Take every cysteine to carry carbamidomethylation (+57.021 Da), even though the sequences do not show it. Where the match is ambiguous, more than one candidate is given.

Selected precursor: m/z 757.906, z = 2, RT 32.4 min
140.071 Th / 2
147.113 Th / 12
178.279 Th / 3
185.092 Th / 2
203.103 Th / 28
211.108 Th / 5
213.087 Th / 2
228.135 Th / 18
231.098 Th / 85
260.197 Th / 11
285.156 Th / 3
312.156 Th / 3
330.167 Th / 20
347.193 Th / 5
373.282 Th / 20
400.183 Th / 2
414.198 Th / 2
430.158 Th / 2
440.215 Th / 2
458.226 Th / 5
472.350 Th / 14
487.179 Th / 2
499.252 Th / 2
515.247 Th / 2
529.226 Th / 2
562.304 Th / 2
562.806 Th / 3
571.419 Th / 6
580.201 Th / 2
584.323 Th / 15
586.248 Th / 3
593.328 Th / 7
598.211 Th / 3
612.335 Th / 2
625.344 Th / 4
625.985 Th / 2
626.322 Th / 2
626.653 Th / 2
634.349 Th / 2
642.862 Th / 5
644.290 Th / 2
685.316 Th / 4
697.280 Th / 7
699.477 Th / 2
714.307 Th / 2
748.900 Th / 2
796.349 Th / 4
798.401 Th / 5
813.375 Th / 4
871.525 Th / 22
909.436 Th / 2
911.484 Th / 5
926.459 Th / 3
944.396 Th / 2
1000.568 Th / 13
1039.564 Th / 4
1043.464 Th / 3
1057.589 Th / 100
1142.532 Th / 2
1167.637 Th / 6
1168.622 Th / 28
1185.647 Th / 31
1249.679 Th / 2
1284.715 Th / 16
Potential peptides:
* TEVQGEDGQVVLIK (prob. 0.99)
Modifications: none
Chemical formula: C65H111N17O24
Protein: DNA-directed RNA polymerase III subunit RPC4 (POLR3D, P05423)
Measured neutral mass: 1513.797 Da
Order taken from the database: T1-E2, D7-G8
Labelled peaks:
y1	147.11
a2	203.10
b2-18	213.09
VQ internal	228.14
b2	231.10
y2	260.20
VQG internal	285.16
b3-18	312.16
b3	330.17
y3	373.28
DGQV internal	400.18
EVQG internal	414.20
QGED internal	430.16
b4-18	440.22
b4	458.23
y4	472.35
b5	515.25
y5	571.42
y11-18^2	584.32
y11^2	593.33
y12-17^2	634.35
y12^2	642.86
b6	644.29
y6	699.48
parent-18^2	748.90
y8	871.53
b9	944.40
y9	1000.57
b10	1043.46
y10	1057.59
b11	1142.53
y11-18	1167.64
y11-17	1168.62
y11	1185.65
y12	1284.72

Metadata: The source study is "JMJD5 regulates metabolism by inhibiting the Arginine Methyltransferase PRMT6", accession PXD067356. The study covers Homo sapiens and Mus musculus. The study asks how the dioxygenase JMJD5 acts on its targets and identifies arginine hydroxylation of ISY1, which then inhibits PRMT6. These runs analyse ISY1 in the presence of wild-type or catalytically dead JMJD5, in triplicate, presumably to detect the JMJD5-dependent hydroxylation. Sample conditions: genotype: JMJD5 wild type. enzyme=trypsin. Instrument: Orbitrap Fusion Lumos (fragmentation by HCD).